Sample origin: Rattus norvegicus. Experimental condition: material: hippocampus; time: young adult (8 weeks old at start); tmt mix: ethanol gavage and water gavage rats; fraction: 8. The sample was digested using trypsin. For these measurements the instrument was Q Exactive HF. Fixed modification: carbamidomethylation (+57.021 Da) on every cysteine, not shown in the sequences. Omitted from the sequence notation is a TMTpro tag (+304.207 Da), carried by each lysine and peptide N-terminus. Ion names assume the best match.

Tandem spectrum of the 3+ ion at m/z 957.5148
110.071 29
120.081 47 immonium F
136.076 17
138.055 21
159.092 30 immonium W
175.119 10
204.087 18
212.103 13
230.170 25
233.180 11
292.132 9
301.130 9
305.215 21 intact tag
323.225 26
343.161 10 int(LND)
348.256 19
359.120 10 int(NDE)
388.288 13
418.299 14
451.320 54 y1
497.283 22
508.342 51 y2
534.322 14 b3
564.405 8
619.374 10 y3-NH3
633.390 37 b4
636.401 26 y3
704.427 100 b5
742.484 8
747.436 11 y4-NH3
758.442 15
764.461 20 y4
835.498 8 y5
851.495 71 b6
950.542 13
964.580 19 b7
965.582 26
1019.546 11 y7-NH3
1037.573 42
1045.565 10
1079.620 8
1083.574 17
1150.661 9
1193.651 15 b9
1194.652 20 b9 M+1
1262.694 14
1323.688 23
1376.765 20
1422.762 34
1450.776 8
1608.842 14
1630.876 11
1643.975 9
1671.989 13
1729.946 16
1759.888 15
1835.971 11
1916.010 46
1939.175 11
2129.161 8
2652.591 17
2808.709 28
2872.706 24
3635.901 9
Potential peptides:
1. GATVAFLNDEVWNLSNAQQGK, very strong, 99%
Chemical formula: C115[13C]14H202N30[15N]4O39
Calculated mass: 2869.5220 Da
Precursor mass error: +0.2 ppm
Matched intensity: 44%
Cleavages seen: 11 of 20
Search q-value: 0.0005
Precursor neutral mass: 2869.523 Da
Residues the ladder does not order: G1-T3, N8-D9, E10-N16